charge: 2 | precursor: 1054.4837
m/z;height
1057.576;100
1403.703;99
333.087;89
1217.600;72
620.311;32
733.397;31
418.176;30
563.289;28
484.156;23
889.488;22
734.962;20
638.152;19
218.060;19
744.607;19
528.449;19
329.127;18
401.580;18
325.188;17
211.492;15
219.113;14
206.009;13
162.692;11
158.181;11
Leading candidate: GC[Carbamidomethyl]DIC[Carbamidomethyl]VSVC[Carbamidomethyl]PAGVLGMGVEK
Assignment confidence: 0.90
Runners-up: none close
Chemical formula: C86H146N24O29S4; Calculated monoisotopic mass: 2106.9570 Da; Error: -2.0 ppm; Explained intensity: 71%; Bond coverage: 9 of 19; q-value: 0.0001; Observed mass: 2106.953 Da
Labelled peaks:
218.06,b2
325.19,internal PAGV
329.13,internal C[Carbamidomethyl]PA
333.09,b3
563.29,y5
620.31,y6
733.40,y7
889.49,y9
1057.58,y11
1217.60,y12
1403.70,y14

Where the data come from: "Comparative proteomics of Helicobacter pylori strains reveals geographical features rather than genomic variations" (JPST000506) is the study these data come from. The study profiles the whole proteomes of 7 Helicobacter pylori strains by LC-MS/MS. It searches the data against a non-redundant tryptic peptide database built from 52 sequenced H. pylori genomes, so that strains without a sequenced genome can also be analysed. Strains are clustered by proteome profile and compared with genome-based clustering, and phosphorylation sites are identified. Sample conditions: organism: Helicobacter pylori. The sample was digested using trypsin.